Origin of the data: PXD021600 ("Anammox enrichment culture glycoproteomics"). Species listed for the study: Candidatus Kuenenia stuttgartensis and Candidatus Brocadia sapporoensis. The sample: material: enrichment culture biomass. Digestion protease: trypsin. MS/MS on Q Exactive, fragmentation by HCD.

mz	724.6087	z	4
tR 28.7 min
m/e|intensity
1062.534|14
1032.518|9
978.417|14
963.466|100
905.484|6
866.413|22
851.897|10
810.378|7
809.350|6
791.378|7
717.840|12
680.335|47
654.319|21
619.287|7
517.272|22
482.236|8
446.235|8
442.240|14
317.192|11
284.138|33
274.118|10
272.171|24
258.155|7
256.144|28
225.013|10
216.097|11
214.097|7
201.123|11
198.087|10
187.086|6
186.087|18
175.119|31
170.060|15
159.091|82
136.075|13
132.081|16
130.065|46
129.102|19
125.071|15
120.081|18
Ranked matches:
1. EVGRPN(+0.98)HLQSWEANTIVPWYAEAAR (70%)
2. EVGRPN(+0.98)HIQSWEANTIVPWYAEAAR (25%)
The sequence fits with Ile and with Leu.
Neutral mass: 2894.406 Da
Assigned peaks (top candidate): 136.075 is immonium Y, 159.091 is immonium W, 175.119 is y1, 186.087 is internal-AN, 198.087 is internal-QS-18, 201.123 is a2, 216.097 is internal-QS, 256.144 is internal-PW-28, 274.118 is internal-SW, 284.138 is internal-PW, 317.192 is y3, 442.240 is b4, 446.235 is y4, 482.236 is y8^2+, 517.272 is y5, 654.319 is b6, 680.335 is y6, 717.840 is b12^2+, 791.378 is b7, 810.378 is b14^2+, 851.897 is b15-18^2+, 866.413 is y7, 963.466 is y8, 1032.518 is b9, 1062.534 is y9